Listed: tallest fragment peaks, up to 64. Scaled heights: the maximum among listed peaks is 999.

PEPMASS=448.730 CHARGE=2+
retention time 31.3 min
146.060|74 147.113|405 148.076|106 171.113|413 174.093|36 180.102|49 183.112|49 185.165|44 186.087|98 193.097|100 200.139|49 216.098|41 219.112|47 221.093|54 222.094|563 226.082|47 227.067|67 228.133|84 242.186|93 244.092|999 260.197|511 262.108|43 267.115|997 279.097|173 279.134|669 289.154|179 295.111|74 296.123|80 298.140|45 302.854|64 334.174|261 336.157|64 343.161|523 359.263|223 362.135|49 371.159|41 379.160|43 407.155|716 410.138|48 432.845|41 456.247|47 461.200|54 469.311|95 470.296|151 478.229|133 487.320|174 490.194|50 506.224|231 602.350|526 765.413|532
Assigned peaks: 147.113 y1; 260.197 y2; 359.263 y3; 487.320 y4; 602.350 y5; 765.413 y6; 295.111 b2; 410.138 b3; 242.186 y2-H2O; 469.311 y4-H2O; 470.296 y4-NH3; 267.115 a2; 343.161 int(DQV); 407.155 int(YDQ); 456.247 int(DQVL); 506.224 int(YDQV)
Sequence: MYDQVLK
Conf.: firm, 99%
Modified residues: none | Formula: C40H65N9O12S | Bonds covered: 6 of 6 | Order not fixed by the main ion series: none

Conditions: Organism: Homo sapiens. For digestion, trypsin was used. Spectra were acquired by HCD fragmentation; the instrument was Q Exactive HF.